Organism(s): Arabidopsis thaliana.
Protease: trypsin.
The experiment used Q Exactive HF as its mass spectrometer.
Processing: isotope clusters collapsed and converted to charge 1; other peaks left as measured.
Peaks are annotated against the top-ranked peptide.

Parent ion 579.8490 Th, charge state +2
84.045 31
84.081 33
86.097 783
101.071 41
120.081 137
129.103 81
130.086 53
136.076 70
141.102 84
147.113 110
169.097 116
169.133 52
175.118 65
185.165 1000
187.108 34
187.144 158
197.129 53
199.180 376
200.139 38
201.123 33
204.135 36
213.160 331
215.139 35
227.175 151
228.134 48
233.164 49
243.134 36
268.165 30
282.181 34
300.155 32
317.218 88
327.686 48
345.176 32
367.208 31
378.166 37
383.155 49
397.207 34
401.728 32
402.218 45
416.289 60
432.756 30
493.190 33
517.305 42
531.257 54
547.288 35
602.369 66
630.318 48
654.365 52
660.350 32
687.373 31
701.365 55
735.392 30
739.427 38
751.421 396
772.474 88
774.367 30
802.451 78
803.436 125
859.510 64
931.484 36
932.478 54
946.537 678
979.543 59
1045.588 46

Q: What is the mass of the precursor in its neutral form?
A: Taking the proton mass 1.00728 off the m/z and then multiplying by 2 gives 1157.683 Da.

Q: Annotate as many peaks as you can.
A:
  147.113 y1+
  317.218 y3+
  416.289 y4+
  602.369 y5+
  772.474 y7+
  859.510 y8+
  946.537 y9+
  213.160 b2+
  129.103 y1-H2O+
  130.086 y1-NH3+
  282.181 b3-H2O+
  185.165 a2+
  169.097 int. VS-H2O
  187.108 int. VS
  345.176 int. SSGL
  84.081 immonium K-NH3
  86.097 immonium L/I

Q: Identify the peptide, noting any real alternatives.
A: LVSSGLWVAVK
Est. probability: 0.99

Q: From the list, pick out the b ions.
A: b2.

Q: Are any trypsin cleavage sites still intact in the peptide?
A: None.